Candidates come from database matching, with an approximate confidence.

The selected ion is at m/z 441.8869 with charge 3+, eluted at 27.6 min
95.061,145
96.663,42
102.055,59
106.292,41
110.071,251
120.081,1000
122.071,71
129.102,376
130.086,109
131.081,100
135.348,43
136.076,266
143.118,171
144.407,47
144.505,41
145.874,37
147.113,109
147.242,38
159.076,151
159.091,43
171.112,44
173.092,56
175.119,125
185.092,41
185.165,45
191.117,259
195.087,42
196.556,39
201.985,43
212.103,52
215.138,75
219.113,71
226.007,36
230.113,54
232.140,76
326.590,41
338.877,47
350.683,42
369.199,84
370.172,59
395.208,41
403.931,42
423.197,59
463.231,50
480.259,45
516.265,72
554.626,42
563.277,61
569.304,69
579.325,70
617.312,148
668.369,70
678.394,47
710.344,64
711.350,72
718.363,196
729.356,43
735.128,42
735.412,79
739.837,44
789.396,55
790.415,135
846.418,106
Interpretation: FASATGATTFHGR
Estimated confidence: 99%
Not ruled out: nothing close
Mods: none
Chemical formula: C58H86N18O18
Theoretical neutral mass: 1322.6367 Da
Precursor error: +1.6 ppm
Explained intensity: 49%
Backbone bonds with an ion: 9 of 12
Source protein: Small ribosomal subunit protein uS2 (rpsa, Q4QY71)
Location: 90-102
Taxon: Sparus aurata
Residues the ladder does not order: F1-A2, S3-T5
What each peak is:
ion	m/z
imm H	110.071
imm F	120.081
internal AS-CO	131.081
internal AS	159.076
internal AT	173.092
y(1)	175.119
a(2)	191.117
internal HG	195.087
internal ASA-H2O	212.103
b(2)	219.113
internal ASA	230.113
y(2)	232.140
y(6)-H2O²⁺	350.683
y(3)	369.199
y(7)²⁺	395.208
y(4)	516.265
y(5)	617.312
y(6)	718.363
y(7)	789.396
y(8)	846.418

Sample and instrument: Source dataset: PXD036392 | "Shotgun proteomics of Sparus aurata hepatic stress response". Species: Sparus aurata. Sample details: material: liver; trial: overcrowding; time: 54 days. Proteins were proteolysed with trypsin. Which instrument? Q Exactive.